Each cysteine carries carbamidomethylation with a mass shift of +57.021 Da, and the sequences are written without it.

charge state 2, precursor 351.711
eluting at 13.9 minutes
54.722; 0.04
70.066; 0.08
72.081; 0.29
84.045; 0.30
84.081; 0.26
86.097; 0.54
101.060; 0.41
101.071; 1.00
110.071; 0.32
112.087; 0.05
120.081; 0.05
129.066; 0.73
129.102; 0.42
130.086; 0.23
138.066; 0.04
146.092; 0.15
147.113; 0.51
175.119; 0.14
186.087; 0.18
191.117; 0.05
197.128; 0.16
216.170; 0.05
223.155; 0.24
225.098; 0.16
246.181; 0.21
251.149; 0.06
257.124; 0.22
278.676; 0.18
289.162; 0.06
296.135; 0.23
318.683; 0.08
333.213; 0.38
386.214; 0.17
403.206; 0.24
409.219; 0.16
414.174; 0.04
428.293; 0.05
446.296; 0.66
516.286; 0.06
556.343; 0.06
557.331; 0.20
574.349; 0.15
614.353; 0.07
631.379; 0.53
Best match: AGQLSVK
Chance of being right: 99%
Modified residues: none | Elemental formula: C30H55N9O10 | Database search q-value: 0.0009 | Protein: Complement component C8 gamma chain (C8G, P07360) | Protein positions: 143-149 | Observed mass: 701.407 Da | Stretches of unproven order: none
Ions assigned:
y1: 147.11
y2: 246.18
y3: 333.21
y4: 446.30
y6: 631.38
b2: 129.07
b3: 257.12
y1-H2O: 129.10
y1-NH3: 130.09
y5-H2O: 556.34
y5-NH3: 557.33
y5-H2O²⁺: 278.68
y6-NH3: 614.35
a2: 101.07
GQ internal: 186.09
imm(V): 72.08
imm(Q-NH3): 84.05
imm(K-NH3): 84.08
imm(L/I): 86.10
Another precursor seems to contribute: SHALQLNNR/3 at m/z 351.52, with y1 175.12, b2 225.10, y2 289.16, b3 296.14, y3 403.21, b4 409.22, y4 516.29

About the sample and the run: The sample derives from Homo sapiens. Recorded for this sample: material: depleted plasma; time: baseline; treatment: none (pre-treatment); clinical group: axial spondyloarthritis, responder. The protein sample was treated with trypsin for digestion. Run on Q Exactive HF.